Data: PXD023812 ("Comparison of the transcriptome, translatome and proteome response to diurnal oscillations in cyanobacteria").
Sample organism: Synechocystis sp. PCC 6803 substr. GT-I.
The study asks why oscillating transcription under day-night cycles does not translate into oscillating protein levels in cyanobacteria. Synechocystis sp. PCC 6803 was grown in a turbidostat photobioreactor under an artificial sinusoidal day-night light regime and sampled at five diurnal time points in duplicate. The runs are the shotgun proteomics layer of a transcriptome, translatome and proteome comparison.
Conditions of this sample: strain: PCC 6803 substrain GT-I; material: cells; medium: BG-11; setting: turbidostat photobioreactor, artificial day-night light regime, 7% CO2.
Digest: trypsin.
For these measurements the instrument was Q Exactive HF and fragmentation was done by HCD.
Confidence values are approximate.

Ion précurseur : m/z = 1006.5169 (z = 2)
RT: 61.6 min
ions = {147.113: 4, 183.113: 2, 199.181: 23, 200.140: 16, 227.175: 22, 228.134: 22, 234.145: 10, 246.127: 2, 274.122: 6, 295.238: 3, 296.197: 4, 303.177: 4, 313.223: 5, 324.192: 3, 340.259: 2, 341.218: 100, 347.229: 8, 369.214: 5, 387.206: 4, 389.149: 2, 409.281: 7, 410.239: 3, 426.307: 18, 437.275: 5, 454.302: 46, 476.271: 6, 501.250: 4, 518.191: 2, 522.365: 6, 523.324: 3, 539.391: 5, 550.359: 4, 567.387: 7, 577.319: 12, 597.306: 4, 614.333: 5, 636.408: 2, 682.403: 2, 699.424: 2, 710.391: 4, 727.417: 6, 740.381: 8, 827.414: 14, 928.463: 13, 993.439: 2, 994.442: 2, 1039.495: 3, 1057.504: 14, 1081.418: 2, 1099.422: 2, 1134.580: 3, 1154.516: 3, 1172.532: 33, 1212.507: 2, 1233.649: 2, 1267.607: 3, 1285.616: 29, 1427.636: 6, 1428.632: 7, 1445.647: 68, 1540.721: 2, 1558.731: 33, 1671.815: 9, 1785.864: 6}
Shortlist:
- LINLLC[+57.0215]LDETSYTELSK, confident, 99%
Mods: carbamidomethylation on C6 | Chemical formula: C88H146N20O31S | Matched intensity: 90% | Bond coverage: 15 of 16 | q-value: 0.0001 | Protein: Slr1066 protein (slr1066, P72902) | Neutral mass: 2011.019 Da | Order taken from the database: none
Matched peaks:
147.113: y_1
234.145: y_2
347.229: y_3
476.271: y_4
577.319: y_5
740.381: y_6
827.414: y_7
928.463: y_8
1057.504: y_9
1172.532: y_10
1285.616: y_11
1445.647: y_12
1558.731: y_13
1671.815: y_14
1785.864: y_15
227.175: b_2
341.218: b_3
454.302: b_4
567.387: b_5
727.417: b_6
1039.495: y_9-H2O
1154.516: y_10-H2O
1267.607: y_11-H2O
1427.636: y_12-H2O
1428.632: y_12-NH3
1540.721: y_13-H2O
324.192: b_3-NH3
437.275: b_4-NH3
550.359: b_5-NH3
710.391: b_6-NH3
199.181: a_2
313.223: a_3
426.307: a_4
539.391: a_5
699.424: a_6
200.140: internal IN-CO
228.134: internal IN
246.127: internal LC[+57.0215]-CO
274.122: internal LC[+57.0215]
387.206: internal LLC[+57.0215]
389.149: internal C[+57.0215]LD
501.250: internal NLLC[+57.0215]
518.191: internal C[+57.0215]LDE